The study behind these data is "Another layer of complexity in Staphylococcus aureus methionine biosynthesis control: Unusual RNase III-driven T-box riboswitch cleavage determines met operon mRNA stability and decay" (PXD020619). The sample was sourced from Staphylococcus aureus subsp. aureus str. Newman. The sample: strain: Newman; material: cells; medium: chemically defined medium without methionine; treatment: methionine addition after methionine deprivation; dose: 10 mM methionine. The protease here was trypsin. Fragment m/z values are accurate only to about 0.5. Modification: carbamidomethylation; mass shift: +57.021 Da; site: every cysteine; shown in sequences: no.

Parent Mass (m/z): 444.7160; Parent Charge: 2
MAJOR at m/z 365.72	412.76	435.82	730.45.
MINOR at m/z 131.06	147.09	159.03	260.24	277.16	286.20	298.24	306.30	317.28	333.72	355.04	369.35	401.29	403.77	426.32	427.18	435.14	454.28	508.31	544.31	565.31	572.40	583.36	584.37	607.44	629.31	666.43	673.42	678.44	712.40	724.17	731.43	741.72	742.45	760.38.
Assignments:
a2: 131.06
y1: 147.09
b2: 159.03
y2: 260.24
b3: 306.30
y3: 317.28
y6²⁺: 365.72
y7²⁺: 401.29
b4: 435.14
parent-H2O²⁺: 435.82
y4: 454.28
a5: 544.31
y5-H2O: 565.31
b5: 572.40
y5: 583.36
y5 isotope: 584.37
b6: 629.31
y6-H2O: 712.40
y6: 730.45
y6 isotope: 731.43
b7: 742.45
Call: SAM(ox)EHGLK
Probability: 99%
Modifications: oxidation on M3; Formula: C36H61N11O13S; Mass error: +0.4 ppm; Intensity explained: 55%; Bonds covered: 7 of 7; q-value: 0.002; Order not shown by the fragments: none